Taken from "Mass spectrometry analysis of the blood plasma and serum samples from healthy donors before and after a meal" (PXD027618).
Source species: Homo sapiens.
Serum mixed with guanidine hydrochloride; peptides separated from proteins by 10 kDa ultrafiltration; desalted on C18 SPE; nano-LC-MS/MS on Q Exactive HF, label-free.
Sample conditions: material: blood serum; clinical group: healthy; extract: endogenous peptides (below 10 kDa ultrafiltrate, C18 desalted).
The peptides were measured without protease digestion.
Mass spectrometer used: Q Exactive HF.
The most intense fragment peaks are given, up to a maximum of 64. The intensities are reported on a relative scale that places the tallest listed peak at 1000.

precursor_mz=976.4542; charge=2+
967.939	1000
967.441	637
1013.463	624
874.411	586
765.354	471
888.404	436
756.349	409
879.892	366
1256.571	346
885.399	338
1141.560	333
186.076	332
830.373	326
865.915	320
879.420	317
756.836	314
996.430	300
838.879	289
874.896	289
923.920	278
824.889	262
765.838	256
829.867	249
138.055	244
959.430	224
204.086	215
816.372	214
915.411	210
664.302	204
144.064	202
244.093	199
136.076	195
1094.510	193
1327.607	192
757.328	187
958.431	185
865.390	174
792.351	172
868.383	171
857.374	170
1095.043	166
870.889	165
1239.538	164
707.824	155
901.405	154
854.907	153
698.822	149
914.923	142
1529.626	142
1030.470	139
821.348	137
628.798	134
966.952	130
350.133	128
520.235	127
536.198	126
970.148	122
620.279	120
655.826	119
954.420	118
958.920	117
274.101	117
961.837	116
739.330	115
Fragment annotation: 244.093 b2; 274.101 DAS internal; 350.133 SDF internal; 520.235 y5-H2O; 620.279 b10-NH3(2+); 628.798 b10(2+); 664.302 b11(2+); 698.822 b12-H2O(2+); 707.824 b12(2+); 739.330 b6-NH3; 756.349 b6; 756.836 b13-NH3(2+); 765.354 b13(2+); 829.867 b14-H2O(2+); 830.373 b14-NH3(2+); 838.879 b14(2+); 854.907 y15(2+); 868.383 b7-NH3; 879.420 b15-H2O(2+); 879.892 b15-NH3(2+); 885.399 b7; 888.404 b15(2+); 914.923 b16-H2O(2+); 915.411 b16-NH3(2+); 923.920 b16(2+); 967.441 prec-H2O(2+); 967.939 prec-NH3(2+); 996.430 b8-NH3; 1013.463 b8; 1141.560 b9; 1239.538 b10-NH3; 1256.571 b10; 1327.607 b11
Rank 1: QDLQRDEQKDASDFVAS, probability 0.99
Elemental formula: C80H126N24O33; Calculated mass: 1950.8919 Da; Mass error: +1.0 ppm; Bonds covered: 12 of 16; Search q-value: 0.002; Observed mass: 1950.894 Da